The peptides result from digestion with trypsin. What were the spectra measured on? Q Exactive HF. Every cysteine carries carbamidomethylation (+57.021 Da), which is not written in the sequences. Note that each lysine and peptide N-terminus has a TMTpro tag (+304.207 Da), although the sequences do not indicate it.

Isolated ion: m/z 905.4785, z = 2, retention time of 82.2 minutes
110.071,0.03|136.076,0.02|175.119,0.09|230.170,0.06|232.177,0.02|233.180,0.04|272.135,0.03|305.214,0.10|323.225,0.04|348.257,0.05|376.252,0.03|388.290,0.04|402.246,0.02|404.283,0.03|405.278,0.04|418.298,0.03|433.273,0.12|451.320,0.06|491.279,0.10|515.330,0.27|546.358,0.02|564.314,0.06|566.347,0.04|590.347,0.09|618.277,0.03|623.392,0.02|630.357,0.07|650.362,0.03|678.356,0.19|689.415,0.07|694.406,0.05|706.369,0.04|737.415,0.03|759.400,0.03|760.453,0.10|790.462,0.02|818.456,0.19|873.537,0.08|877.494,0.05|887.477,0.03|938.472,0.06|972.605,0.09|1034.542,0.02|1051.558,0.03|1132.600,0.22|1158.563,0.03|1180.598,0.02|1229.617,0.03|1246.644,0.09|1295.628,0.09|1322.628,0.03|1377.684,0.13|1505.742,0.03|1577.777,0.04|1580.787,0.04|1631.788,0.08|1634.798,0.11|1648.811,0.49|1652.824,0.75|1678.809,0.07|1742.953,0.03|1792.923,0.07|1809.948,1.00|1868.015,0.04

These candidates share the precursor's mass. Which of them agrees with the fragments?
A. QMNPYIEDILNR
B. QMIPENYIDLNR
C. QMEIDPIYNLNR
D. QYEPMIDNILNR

A. b and y ion matches: 15 for A, 8 for B, 6 for C and 6 for D.

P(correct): 0.99
Peak labels:
  136.08 immonium Y
  175.12 y1
  272.14 y2-NH3
  305.21 tag ion
  402.25 y3
  405.28 a1
  433.27 b1
  515.33 y4
  564.31 b2
  618.28 int. PYIED
  630.36 y5
  650.36 a3
  678.36 b3
  759.40 y6
  938.47 b5
  1051.56 b6
  1132.60 y9
  1180.60 b7
  1229.62 y10-NH3
  1246.64 y10
  1295.63 b8
  1377.68 y11
  1809.95 p